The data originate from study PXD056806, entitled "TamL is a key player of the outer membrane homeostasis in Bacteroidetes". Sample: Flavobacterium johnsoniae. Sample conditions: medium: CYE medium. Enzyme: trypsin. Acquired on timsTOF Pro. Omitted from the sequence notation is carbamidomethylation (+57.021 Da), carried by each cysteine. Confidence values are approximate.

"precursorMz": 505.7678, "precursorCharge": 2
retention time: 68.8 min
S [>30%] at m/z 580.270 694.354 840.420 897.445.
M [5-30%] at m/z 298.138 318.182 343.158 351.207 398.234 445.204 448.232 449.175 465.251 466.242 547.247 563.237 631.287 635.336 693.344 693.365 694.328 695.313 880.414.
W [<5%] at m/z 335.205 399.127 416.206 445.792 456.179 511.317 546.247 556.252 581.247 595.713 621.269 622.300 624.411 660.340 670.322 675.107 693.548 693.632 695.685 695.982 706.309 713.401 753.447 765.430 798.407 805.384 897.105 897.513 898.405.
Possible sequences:
#1 IGFLDNFGK: 0.99
PTMs: none
Elemental formula: C48H71N11O13
Error: -2.2 ppm
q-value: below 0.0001
Precursor neutral mass: 1009.521 Da
Residues the ladder does not order: F7-K9
Interpreted peaks: 351.207 (y3); 465.251 (y4); 580.270 (y5); 693.365 (y6); 840.420 (y7); 897.445 (y8); 318.182 (b3); 660.340 (b6); 563.237 (y5-NH3); 880.414 (y8-NH3)